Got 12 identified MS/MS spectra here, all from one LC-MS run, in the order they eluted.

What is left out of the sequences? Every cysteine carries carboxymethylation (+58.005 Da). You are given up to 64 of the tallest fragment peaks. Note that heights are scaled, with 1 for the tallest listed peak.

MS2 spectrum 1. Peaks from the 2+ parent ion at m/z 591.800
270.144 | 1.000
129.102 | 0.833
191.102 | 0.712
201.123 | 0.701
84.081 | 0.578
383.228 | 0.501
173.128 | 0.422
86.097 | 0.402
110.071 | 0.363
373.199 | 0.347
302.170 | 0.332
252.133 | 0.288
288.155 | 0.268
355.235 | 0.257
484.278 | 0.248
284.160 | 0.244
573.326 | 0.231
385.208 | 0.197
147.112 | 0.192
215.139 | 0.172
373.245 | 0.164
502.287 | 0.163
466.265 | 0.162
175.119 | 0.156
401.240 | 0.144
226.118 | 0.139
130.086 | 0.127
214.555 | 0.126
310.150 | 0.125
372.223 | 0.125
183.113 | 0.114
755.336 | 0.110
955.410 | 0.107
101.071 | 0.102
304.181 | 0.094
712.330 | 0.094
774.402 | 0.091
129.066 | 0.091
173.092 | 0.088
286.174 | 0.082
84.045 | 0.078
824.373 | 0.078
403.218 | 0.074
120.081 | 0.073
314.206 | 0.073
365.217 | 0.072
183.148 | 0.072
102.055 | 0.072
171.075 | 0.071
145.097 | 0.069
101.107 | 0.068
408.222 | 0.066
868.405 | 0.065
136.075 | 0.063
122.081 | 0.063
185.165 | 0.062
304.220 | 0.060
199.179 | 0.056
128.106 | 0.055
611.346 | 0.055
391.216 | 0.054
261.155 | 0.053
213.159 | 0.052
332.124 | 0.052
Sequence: KVMAETDFNK [90%]
Modified residues: none
Formula: C51H83N13O17S
Species: Callithrix jacchus
Residues the ladder does not order: K1-V2, A4-D7
Explained peaks:
mz,ion
129.102,y1-18
84.081,K-17 immonium
147.112,y1
130.086,y1-17
955.410,y8
84.045,E-18 immonium
824.373,y7
120.081,F immonium
102.055,E immonium
101.107,a1
408.222,y3
261.155,y2

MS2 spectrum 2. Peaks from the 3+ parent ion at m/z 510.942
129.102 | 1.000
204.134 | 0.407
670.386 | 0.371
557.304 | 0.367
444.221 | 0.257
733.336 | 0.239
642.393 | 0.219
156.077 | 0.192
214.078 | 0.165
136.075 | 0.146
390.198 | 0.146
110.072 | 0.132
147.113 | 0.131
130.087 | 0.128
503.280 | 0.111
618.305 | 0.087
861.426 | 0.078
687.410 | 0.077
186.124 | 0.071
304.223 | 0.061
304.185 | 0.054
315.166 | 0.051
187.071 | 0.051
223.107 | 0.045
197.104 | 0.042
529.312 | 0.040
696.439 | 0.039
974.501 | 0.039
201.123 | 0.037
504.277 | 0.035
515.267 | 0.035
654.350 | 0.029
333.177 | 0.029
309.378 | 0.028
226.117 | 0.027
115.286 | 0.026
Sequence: GRTELLKDDIGEGK [99%]
Modified residues: none
Formula: C64H111N19O24
Species: Callithrix jacchus
Residues the ladder does not order: G1-E4
Explained peaks:
mz,ion
129.102,y1-18
204.134,y2
670.386,b6
557.304,b5
444.221,b4
733.336,y7
642.393,a6
390.198,y4
147.113,y1
130.087,y1-17
503.280,y5
618.305,y6
861.426,y8
186.124,y2-18
315.166,y3-18
187.071,GE internal
197.104,b2-17
529.312,a5
974.501,y9
333.177,y3

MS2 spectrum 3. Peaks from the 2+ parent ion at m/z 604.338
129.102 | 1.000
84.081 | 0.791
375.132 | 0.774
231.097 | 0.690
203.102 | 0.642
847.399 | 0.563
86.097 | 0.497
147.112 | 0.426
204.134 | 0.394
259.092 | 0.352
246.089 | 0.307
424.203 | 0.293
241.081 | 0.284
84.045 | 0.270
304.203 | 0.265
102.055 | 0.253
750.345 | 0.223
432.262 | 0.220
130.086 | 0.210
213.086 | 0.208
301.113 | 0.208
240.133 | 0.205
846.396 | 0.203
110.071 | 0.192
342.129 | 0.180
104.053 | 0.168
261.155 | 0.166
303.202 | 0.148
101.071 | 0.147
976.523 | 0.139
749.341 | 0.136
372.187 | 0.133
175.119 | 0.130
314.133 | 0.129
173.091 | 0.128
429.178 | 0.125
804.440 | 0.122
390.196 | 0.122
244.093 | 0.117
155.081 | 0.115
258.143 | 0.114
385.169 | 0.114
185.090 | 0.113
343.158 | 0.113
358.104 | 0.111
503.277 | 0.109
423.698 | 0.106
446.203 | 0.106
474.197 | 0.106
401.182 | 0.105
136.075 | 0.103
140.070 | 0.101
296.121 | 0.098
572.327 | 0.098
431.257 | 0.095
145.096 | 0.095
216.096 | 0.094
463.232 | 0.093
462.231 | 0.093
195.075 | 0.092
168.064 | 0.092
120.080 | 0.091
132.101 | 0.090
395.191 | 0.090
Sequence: KEVLETITM(+15.99)K [90%]
Modified residues: oxidation on M9
Formula: C52H94N12O18S
Residues the ladder does not order: K1-E2, V3-I7, T8-M9
Explained peaks:
mz,ion
129.102,y1-18
84.081,K-17 immonium
86.097,L/I immonium
147.112,y1
84.045,E-18 immonium
102.055,E immonium
130.086,y1-17
240.133,b2-18
104.053,M immonium
258.143,b2
395.191,y3

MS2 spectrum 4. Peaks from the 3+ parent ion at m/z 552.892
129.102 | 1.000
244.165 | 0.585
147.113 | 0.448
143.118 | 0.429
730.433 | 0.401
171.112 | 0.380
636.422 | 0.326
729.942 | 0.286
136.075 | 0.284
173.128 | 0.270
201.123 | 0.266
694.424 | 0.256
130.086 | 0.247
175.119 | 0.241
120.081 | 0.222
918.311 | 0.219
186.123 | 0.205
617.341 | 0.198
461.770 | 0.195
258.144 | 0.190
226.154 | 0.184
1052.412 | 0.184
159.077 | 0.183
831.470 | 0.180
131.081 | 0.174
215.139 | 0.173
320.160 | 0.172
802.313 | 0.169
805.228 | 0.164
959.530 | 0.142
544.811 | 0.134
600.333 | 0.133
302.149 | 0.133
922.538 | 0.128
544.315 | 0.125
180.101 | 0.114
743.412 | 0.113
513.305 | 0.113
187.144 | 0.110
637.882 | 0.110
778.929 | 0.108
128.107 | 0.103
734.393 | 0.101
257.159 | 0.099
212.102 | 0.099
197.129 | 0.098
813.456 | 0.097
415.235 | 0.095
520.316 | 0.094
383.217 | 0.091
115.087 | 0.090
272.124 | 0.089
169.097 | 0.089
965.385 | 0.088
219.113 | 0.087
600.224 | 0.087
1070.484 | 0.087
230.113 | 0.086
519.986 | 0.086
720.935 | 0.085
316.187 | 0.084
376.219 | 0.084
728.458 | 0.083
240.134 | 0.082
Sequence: ASADLM(+15.99)SYCEEHAR [90%]
Modified residues: oxidation on M6
Formula: C66H101N19O27S2
Residues the ladder does not order: A1-S2, D4-L5, C9-E11, H12-A13
Explained peaks:
mz,ion
136.075,Y immonium
175.119,y1
1052.412,y8
159.077,b2
131.081,a2
802.313,y6
212.102,b3-18
383.217,y3
965.385,y7
600.224,y9^2
230.113,b3
Probably mixed in: RLEAFLTQK, charge 2, m/z 553.32; its peaks: y1 147.113, y3 376.219, b5 617.341, b7 831.470, b8 959.530

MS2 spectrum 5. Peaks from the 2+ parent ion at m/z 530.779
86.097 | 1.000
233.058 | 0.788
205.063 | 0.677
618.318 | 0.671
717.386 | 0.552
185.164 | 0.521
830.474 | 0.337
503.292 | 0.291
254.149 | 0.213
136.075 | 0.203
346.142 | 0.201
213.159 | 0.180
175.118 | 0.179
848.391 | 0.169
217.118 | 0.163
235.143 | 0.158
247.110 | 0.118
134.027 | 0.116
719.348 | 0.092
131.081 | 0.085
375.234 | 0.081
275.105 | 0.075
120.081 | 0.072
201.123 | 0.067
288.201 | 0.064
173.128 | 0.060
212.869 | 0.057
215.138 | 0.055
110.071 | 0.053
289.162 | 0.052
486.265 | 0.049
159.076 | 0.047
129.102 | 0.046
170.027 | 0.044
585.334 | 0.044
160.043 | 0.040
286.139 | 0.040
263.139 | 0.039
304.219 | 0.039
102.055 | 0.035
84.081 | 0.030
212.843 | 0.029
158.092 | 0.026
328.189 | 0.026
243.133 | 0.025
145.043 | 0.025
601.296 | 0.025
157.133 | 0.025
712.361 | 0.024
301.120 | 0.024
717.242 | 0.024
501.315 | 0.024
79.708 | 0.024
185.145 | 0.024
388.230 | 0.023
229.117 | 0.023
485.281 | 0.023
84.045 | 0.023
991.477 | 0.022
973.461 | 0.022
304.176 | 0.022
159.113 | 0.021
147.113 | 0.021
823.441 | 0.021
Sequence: LVEGCLVGGR [90%]
Modified residues: only the fixed ones
Formula: C44H77N13O15S
Residues the ladder does not order: L1-V2, G4-C5
Explained peaks:
mz,ion
86.097,L/I immonium
185.164,a2
213.159,b2
175.118,y1
848.391,y8
719.348,y7
289.162,y3
286.139,VEG internal
102.055,E immonium
158.092,y1-17
501.315,y5
388.230,y4
84.045,E-18 immonium

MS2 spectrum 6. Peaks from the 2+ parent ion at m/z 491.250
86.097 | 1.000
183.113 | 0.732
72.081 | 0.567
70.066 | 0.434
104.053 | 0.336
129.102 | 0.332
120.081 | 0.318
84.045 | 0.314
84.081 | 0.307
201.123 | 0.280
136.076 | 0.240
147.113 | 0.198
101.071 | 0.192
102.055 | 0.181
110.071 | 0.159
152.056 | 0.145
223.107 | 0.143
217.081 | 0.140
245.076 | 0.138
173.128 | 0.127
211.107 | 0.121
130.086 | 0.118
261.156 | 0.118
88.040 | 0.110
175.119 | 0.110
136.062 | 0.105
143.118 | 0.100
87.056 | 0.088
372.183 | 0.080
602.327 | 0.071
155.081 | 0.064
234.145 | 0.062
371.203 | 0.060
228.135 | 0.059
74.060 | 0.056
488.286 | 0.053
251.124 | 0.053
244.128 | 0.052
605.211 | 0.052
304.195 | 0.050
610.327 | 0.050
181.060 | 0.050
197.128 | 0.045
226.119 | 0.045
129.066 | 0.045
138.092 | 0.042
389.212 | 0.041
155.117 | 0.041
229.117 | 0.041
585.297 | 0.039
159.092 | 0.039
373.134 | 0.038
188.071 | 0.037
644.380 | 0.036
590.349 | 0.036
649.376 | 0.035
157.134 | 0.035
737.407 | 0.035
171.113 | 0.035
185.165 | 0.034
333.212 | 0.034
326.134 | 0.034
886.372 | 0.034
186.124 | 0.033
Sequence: DEFSGIVSK [95%]
Modified residues: none
Formula: C43H68N10O16
Species: Callithrix jacchus
Residues the ladder does not order: D1-E2, S4-I6
Explained peaks:
mz,ion
86.097,L/I immonium
72.081,V immonium
129.102,y1-18
120.081,F immonium
84.045,E-18 immonium
84.081,K-17 immonium
147.113,y1
102.055,E immonium
217.081,a2
245.076,b2
130.086,y1-17
88.040,a1
234.145,y2
590.349,y6
737.407,y7
333.212,y3

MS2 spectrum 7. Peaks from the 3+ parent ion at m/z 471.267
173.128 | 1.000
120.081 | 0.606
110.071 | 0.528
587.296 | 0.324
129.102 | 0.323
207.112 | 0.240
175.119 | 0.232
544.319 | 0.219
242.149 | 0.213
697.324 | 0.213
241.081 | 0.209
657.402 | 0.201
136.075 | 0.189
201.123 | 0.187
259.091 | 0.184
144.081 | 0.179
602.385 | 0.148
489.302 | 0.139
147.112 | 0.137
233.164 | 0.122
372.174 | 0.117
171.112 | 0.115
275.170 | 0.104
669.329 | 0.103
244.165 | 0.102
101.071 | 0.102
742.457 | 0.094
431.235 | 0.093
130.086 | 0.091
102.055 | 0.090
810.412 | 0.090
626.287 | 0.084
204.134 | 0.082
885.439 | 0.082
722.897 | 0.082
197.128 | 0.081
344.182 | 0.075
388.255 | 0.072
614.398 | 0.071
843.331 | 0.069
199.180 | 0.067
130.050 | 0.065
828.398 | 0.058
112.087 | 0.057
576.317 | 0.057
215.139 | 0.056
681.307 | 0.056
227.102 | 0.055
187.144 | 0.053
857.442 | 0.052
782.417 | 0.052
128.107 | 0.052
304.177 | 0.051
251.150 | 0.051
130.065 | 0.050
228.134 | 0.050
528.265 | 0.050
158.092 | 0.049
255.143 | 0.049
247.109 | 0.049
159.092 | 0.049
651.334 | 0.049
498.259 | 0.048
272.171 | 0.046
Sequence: RPGEEGAILTLAGK [90%]
Modified residues: none
Formula: C61H106N18O20
Residues the ladder does not order: R1-G6
Explained peaks:
mz,ion
129.102,y1-18
697.324,b7
602.385,y6
489.302,y5
147.112,y1
275.170,y3
669.329,a7
130.086,y1-17
102.055,E immonium
810.412,b8
626.287,b6
204.134,y2
388.255,y4
112.087,R-17 immonium
782.417,a8

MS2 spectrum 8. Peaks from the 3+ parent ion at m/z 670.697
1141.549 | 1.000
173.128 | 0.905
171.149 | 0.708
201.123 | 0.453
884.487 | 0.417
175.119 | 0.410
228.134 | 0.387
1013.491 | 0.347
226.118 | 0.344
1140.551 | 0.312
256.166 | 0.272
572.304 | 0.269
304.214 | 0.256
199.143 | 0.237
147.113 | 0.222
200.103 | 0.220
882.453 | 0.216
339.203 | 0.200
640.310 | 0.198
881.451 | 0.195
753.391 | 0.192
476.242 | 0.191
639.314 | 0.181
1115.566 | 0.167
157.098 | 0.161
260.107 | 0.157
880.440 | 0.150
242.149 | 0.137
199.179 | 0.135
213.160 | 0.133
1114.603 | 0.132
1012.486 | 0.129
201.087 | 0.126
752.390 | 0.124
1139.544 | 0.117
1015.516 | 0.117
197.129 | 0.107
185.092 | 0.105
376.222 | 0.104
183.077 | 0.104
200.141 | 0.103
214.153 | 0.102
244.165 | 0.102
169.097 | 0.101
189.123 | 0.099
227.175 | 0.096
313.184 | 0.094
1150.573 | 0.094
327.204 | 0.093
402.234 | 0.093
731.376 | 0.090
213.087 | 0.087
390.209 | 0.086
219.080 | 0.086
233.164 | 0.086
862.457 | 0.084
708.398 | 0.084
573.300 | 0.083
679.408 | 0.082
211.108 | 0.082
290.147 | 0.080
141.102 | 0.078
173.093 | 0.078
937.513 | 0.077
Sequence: SLSPQLLQQMPSKPEGAAK [90%]
Modified residues: none
Formula: C87H148N24O28S
Species: Callithrix jacchus
Residues the ladder does not order: S1-L2, S3-Q9, P11-K13, P14-A18
Explained peaks:
mz,ion
173.128,a2
201.123,b2
884.487,y9
572.304,y6
147.113,y1
1015.516,y10
200.141,y2-18
Probably mixed in: VVGAMQLYSVDR, charge 2, m/z 669.35; its peaks: y1 175.119, b2 199.143, b3 256.166, y2 290.147, b4 327.204, y4 476.242, y6 752.390, y10 1139.544

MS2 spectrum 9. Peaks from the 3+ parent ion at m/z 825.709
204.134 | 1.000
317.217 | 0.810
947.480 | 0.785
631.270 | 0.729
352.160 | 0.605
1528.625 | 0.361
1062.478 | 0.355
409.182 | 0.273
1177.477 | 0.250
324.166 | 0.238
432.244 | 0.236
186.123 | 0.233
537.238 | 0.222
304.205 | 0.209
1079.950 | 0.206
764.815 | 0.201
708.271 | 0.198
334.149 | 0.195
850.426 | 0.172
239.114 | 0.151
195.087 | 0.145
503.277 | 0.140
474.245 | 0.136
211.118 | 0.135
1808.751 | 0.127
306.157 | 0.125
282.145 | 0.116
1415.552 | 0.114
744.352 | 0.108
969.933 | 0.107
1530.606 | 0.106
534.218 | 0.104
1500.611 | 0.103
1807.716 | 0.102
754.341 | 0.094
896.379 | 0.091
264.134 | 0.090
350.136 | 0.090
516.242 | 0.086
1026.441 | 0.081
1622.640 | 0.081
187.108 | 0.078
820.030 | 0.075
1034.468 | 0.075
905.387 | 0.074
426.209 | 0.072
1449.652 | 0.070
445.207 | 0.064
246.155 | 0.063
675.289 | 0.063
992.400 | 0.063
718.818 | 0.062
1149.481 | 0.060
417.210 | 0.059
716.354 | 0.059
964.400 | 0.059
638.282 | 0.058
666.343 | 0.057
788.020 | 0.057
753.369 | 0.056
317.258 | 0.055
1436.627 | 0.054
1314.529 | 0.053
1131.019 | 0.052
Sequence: (+42.01)-ATHGQTCARPMCIPPSYADLGK [99%]
Modified residues: acetylation on the N-terminus
Formula: C104H163N29O35S3
Species: Callithrix jacchus
Residues the ladder does not order: C7-R9, P10-C12, G21-K22
Explained peaks:
mz,ion
204.134,y2
317.217,y3
947.480,y9
631.270,PPSYAD internal
352.160,b3
1528.625,b13
1062.478,y19^2
409.182,b4
324.166,a3
432.244,y4
186.123,y2-18
537.238,b5
1079.950,b19^2
764.815,b13^2
708.271,b12^2
334.149,b3-18
850.426,y8
239.114,TH internal
195.087,HG internal
503.277,y5
474.245,y9^2
211.118,TH-28 internal
282.145,PPS internal
1415.552,b12
969.933,y17^2
534.218,PSYAD internal
754.341,y20^3
896.379,b16-18^2
264.134,PPS-18 internal
350.136,YAD internal
516.242,PPSYA internal
1026.441,b9
187.108,a2
820.030,precursor-17^3
905.387,b16^2
1449.652,y13
445.207,PPSY internal
417.210,y8-17^2
638.282,b6
666.343,y6
788.020,y21^3
753.369,y7
1131.019,y20^2

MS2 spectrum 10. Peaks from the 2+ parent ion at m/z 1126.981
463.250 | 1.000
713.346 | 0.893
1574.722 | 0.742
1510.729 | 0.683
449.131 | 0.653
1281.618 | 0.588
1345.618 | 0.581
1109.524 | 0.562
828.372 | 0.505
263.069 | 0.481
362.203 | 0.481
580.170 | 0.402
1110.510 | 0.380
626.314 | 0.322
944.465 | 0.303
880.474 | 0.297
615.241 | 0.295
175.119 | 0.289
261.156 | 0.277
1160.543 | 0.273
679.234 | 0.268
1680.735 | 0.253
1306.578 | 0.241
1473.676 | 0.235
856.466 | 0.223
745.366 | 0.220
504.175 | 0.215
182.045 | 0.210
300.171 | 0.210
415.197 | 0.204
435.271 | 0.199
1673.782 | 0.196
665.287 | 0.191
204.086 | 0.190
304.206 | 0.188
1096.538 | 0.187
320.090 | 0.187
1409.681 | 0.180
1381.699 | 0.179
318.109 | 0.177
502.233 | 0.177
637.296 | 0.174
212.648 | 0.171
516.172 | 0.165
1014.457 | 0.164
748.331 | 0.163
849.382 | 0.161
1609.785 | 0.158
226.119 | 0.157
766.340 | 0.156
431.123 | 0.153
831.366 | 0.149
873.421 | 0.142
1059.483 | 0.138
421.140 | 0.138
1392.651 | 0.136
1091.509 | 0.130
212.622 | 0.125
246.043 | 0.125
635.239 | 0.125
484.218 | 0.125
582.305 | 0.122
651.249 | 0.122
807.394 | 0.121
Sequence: DM(+15.99)GEMVTQGQTDAQYM(+15.99)FLR [99%]
Modified residues: oxidation on M2 and oxidation on M16
Formula: C93H145N25O34S3
Residues the ladder does not order: D1-M2, G9-Q10, F17-L18
Explained peaks:
mz,ion
1574.722,y13
1510.729,y13-64
449.131,b4
1281.618,y11-64
1345.618,y11
263.069,b2
580.170,b5
944.465,y7
615.241,b6-64
175.119,y1
1160.543,y9
679.234,b6
1473.676,y12
745.366,y5
435.271,y3
1673.782,y14
1096.538,y9-64
320.090,b3
1409.681,y12-64
318.109,GEM internal
516.172,b5-64
1609.785,y14-64
431.123,b4-18
873.421,y6
1059.483,y8
421.140,a4
582.305,y4
651.249,a6

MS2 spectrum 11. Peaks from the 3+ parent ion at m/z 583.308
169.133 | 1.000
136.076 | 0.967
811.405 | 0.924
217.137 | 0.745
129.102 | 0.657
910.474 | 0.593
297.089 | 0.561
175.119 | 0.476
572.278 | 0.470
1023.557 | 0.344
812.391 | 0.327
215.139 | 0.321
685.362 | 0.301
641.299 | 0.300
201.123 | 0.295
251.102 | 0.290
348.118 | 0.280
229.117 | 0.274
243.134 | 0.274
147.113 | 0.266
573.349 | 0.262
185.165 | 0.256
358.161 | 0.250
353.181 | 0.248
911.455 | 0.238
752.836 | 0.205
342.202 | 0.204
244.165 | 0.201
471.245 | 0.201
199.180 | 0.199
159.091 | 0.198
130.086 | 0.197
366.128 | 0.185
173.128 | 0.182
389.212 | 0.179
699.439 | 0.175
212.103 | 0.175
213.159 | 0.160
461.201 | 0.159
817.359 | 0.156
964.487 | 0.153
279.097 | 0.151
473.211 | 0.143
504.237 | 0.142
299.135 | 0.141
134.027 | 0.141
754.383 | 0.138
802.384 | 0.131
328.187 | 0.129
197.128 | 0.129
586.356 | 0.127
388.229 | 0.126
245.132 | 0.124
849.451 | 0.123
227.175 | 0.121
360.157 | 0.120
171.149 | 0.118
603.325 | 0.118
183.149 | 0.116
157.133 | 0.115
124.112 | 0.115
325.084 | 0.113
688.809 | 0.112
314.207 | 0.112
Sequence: RNDSVIVDTFHGLFK [90%]
Modified residues: none
Formula: C79H122N22O23
Residues the ladder does not order: R1-S4, D8-F14
Explained peaks:
mz,ion
129.102,y1-18
572.278,b5
685.362,b6
147.113,y1
130.086,y1-17
964.487,y8
473.211,b4

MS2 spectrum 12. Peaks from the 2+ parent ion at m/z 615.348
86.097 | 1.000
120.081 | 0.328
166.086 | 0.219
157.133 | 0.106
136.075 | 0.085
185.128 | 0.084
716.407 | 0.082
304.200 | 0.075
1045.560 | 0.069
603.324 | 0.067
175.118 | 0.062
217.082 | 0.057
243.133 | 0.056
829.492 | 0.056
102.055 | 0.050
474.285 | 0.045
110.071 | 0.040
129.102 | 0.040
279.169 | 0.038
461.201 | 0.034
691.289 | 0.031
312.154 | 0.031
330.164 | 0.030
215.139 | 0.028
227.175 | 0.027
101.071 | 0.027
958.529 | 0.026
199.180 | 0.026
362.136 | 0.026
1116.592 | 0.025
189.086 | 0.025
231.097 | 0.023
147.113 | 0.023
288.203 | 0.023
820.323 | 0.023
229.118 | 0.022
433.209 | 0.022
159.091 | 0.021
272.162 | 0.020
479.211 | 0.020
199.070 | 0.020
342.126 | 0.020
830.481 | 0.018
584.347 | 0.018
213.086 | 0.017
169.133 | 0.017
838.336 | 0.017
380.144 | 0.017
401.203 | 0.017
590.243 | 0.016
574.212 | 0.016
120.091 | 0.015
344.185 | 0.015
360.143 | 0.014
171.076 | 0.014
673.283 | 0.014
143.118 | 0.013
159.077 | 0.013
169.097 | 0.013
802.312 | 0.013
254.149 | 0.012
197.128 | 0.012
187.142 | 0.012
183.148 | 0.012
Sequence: LASELLEWIR [99%]
Modified residues: none
Formula: C57H92N14O16
Residues the ladder does not order: none
Explained peaks:
mz,ion
86.097,L/I immonium
157.133,a2
185.128,b2
716.407,y5
1045.560,y8
603.324,y4
175.118,y1
217.082,SE internal
243.133,EL internal
829.492,y6
102.055,E immonium
474.285,y3
312.154,SEL-18 internal
330.164,SEL internal
215.139,EL-28 internal
227.175,LL internal
958.529,y7
199.180,LL-28 internal
1116.592,y9
189.086,SE-28 internal
288.203,y2
159.091,W immonium
272.162,b3
199.070,SE-18 internal
401.203,b4
159.077,AS internal
254.149,b3-18

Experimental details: Organisms in this study: Callithrix jacchus and Mus musculus. Experimental condition: health: normal; time: adult; extract: postsynaptic density fraction. Proteolytic enzyme: trypsin. Spectra were recorded on Q Exactive HF-X using HCD fragmentation.